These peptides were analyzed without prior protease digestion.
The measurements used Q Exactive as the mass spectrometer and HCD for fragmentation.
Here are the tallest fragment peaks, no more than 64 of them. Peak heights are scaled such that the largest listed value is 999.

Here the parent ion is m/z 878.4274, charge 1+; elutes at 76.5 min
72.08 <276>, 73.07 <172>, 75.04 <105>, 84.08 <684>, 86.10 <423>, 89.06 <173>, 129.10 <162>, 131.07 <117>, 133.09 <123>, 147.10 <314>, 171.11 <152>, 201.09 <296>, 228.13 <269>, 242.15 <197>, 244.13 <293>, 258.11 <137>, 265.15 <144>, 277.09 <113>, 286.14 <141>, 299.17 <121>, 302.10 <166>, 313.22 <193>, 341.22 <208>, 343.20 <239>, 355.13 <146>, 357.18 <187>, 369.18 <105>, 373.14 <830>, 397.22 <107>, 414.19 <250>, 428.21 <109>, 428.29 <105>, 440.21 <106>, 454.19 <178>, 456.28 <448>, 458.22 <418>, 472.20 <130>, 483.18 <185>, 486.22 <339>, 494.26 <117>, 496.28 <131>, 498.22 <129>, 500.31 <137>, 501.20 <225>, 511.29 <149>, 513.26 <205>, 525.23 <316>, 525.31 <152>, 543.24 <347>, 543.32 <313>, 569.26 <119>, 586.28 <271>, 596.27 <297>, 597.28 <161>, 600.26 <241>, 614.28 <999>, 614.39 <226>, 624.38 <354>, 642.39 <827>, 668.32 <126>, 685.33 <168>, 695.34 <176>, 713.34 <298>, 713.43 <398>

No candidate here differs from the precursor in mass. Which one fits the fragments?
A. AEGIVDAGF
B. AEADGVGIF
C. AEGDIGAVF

C, AEGDIGAVF.

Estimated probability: 99%
Ions assigned: [(72.08, "Imm-V"), (86.10, "Imm-L/I"), (201.09, "b2+"), (228.13, "int. GAV"), (242.15, "int. IGA"), (258.11, "b3+"), (265.15, "y2+"), (286.14, "int. GDI"), (302.10, "int. EGD"), (341.22, "int. IGAV"), (355.13, "b4-H2O+"), (357.18, "int. DIGA"), (373.14, "b4+"), (458.22, "a5+"), (486.22, "b5+"), (525.23, "b6-H2O+"), (543.24, "b6+"), (586.28, "a7+"), (596.27, "b7-H2O+"), (614.28, "b7+"), (695.34, "b8-H2O+"), (713.34, "b8+")]